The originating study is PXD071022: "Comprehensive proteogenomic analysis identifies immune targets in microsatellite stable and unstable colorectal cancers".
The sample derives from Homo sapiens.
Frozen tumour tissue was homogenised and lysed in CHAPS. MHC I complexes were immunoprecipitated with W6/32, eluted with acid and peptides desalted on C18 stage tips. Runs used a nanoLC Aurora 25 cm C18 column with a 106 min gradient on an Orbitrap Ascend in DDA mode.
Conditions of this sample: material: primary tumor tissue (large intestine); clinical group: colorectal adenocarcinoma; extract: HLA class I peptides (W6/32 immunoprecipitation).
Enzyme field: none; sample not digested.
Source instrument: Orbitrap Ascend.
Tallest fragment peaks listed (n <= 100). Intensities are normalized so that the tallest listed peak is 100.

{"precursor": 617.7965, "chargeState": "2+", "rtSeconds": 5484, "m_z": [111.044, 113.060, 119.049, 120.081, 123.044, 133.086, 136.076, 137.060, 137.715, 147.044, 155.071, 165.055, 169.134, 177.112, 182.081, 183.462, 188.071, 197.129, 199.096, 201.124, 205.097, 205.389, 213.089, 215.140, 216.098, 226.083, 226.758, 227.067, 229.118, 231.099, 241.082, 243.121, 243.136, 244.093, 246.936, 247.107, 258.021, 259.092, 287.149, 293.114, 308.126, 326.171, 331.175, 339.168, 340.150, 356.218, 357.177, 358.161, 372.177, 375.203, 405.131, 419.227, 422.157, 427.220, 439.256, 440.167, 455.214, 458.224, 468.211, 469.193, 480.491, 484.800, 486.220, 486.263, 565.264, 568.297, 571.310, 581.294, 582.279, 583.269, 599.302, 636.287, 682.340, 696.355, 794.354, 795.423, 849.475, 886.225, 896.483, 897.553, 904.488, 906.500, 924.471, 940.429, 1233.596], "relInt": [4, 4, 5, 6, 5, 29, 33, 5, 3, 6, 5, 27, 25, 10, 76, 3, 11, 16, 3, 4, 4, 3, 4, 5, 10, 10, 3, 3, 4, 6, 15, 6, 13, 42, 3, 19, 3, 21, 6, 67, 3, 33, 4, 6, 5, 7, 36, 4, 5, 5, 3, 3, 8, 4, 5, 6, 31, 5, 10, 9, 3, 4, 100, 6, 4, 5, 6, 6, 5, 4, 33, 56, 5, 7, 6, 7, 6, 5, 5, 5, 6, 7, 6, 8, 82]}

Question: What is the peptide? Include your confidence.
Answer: NELEIPVEEY
P(correct): 0.99

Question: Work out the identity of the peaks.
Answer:
182.08: y1
440.17: y3
636.29: y5
244.09: b2
357.18: b3
486.22: b4
599.30: b5
696.36: b6
795.42: b7
924.47: b8
293.11: y2-H2O
422.16: y3-H2O
226.08: b2-H2O
227.07: b2-NH3
339.17: b3-H2O
340.15: b3-NH3
468.21: b4-H2O
469.19: b4-NH3
581.29: b5-H2O
582.28: b5-NH3
216.10: a2
458.22: a4
571.31: a5
169.13: internal PV-CO
197.13: internal PV
201.12: internal VE-CO
215.14: internal EL-CO
229.12: internal VE
231.10: internal EE-CO
241.08: internal EE-H2O
243.14: internal EL
259.09: internal EE
326.17: internal PVE
356.22: internal LEI
358.16: internal VEE
372.18: internal ELE
439.26: internal EIPV
455.21: internal PVEE
136.08: immonium Y

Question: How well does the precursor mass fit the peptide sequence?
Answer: Since the calculated m/z is 617.7955, the error works out to +1.6 ppm.

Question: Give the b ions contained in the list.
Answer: b2, b3, b4, b5, b6, b7 and b8.

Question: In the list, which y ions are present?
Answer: y1, y3 and y5.